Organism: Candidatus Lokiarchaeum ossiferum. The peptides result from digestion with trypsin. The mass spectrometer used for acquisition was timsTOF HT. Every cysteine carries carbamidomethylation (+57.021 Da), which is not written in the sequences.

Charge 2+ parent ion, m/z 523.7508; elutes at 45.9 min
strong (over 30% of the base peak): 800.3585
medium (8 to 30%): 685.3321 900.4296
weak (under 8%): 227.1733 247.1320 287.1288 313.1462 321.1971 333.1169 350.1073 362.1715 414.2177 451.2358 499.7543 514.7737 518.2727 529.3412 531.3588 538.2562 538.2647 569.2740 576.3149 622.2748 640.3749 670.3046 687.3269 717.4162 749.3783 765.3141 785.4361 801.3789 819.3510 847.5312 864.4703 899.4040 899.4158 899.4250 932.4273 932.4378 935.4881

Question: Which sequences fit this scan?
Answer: FVDFSFER, high, 99%

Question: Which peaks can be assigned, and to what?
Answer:
- b3, 362.1715
- y3, 451.2358
- y4, 538.2647
- y5, 685.3321
- y6, 800.3585
- y7, 899.4250

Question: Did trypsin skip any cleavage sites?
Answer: No missed sites.

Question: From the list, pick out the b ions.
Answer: b3.

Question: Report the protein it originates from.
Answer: KaiC domain-containing protein (NEF87_000829, A0ABY6HM12), residues 92 to 99.